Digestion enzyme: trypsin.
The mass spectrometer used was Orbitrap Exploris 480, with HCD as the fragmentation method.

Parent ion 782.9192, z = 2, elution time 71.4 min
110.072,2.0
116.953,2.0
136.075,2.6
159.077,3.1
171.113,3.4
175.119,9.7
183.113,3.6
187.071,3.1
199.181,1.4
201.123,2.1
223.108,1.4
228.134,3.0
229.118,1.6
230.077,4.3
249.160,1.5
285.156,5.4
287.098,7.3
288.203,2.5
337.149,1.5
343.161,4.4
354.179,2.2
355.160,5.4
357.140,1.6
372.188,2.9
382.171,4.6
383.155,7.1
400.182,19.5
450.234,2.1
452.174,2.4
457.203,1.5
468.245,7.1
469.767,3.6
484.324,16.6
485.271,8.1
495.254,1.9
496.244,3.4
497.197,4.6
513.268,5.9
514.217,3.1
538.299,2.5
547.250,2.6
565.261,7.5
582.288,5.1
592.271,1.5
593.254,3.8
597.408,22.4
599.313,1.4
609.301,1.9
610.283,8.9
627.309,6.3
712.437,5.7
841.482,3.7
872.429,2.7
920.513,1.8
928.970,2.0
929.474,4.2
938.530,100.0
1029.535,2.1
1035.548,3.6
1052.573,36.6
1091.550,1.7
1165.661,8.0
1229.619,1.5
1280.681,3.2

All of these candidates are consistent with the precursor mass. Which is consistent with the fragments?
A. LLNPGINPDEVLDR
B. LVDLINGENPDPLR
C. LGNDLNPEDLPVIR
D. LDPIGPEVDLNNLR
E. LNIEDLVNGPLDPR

C, i.e. LGNDLNPEDLPVIR. Matching the b and y ions to the spectrum gives 1 for A, 2 for B, 16 for C, 3 for D and 2 for E.

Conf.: 99%
Assigned peaks:
* 175.119 = y1
* 288.203 = y2
* 484.324 = y4
* 597.408 = y5
* 712.437 = y6
* 841.482 = y7
* 938.530 = y8
* 469.767 = y8^2
* 1052.573 = y9
* 1165.661 = y10
* 1280.681 = y11
* 171.113 = b2
* 285.156 = b3
* 400.182 = b4
* 513.268 = b5
* 627.309 = b6
* 920.513 = y8-H2O
* 1035.548 = y9-NH3
* 382.171 = b4-H2O
* 383.155 = b4-NH3
* 495.254 = b5-H2O
* 496.244 = b5-NH3
* 609.301 = b6-H2O
* 610.283 = b6-NH3
* 372.188 = a4
* 485.271 = a5
* 599.313 = a6
* 201.123 = int. DL-CO
* 228.134 = int. LN
* 229.118 = int. DL
* 230.077 = int. ND
* 287.098 = int. GND
* 343.161 = int. NDL
* 457.203 = int. NDLN